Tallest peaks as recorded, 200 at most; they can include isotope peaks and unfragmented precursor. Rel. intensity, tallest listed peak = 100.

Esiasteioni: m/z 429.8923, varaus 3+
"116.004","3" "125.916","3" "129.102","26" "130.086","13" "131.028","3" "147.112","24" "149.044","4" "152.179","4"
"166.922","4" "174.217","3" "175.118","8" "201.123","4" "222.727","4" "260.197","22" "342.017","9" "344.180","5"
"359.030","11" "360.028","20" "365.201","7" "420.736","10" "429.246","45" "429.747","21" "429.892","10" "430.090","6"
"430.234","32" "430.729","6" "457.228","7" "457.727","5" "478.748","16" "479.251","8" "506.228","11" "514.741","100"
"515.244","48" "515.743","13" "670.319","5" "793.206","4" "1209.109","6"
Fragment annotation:
147.112: y(1)
260.197: y(2)
344.180: b(6)^2
457.228: b(8)^2
514.741: b(9)^2
129.102: y(1)-18
130.086: y(1)-17
506.228: b(9)-17^2
429.892: prec^3
457.727: b(8)^2 M+1
515.244: b(9)^2 M+1
515.743: b(9)^2 M+2
Peptide call: RAESSRPEDIK
Reliability: probable, 90%
Chemical formula: C52H90N18O20; Calculated monoisotopic mass: 1286.6579 Da; Mass error: -2.2 ppm; Protein: Protein FAM13A (FAM13A, O94988); Protein's organism: Homo sapiens; Measured neutral mass: 1286.655 Da; Order not fixed by the main ion series: R1-R6, P7-E8

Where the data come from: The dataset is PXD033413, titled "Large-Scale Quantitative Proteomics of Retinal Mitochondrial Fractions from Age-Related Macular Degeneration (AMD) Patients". The sample material stems from Homo sapiens. The sample: material: retinal pigment epithelium, organelle-enriched fraction; clinical group: no AMD (Minnesota Grading System stage 1). The protein sample was treated with trypsin for digestion. The mass spectrometer used for acquisition was Orbitrap Fusion Lumos.